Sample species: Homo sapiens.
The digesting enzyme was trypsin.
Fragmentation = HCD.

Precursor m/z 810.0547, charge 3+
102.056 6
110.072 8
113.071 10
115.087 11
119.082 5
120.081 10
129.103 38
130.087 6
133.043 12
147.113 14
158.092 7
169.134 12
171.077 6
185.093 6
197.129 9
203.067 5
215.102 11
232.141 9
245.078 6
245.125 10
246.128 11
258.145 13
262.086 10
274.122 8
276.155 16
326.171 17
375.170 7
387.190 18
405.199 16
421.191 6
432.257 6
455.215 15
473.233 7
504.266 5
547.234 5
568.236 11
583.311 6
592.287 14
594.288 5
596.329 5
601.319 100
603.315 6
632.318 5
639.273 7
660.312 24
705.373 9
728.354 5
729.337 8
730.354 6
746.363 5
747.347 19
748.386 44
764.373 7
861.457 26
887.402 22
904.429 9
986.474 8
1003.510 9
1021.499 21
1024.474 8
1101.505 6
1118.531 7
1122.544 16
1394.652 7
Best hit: KGSC[+57.0215]NLSR[+0.9840]VDSTTC[+57.0215]LFPVEEK
ID confidence: 99%
Monoisotopic mass: 2427.1410 Da
Intensity explained: 76%
Source protein: Glutamine--fructose-6-phosphate aminotransferase [isomerizing] 1 (GFPT1, Q06210)
Identified fragments:
102.06 → imm E
120.08 → imm F
129.10 → y1-H2O
130.09 → y1-NH3
133.04 → imm C(cam)
147.11 → y1
169.13 → internal-PV-CO
197.13 → internal-PV
203.07 → internal-DS
215.10 → internal-VD
245.13 → internal-SR[+0.9840]
258.15 → y2-H2O
262.09 → internal-TC[+57.0215]
274.12 → b5++
276.16 → y2
326.17 → internal-PVE
375.17 → internal-TC[+57.0215]L
387.19 → y3-H2O
405.20 → y3
421.19 → internal-C[+57.0215]LF
455.22 → internal-PVEE
504.27 → y4
547.23 → b5
583.31 → y5-H2O
601.32 → y5
632.32 → a6
660.31 → b6
729.34 → b7-H2O
747.35 → b7
748.39 → y6
861.46 → y7
887.40 → b8-NH3
904.43 → b8
986.47 → b9-NH3
1003.51 → b9
1021.50 → y8
1101.51 → b10-NH3
1118.53 → b10
1122.54 → y9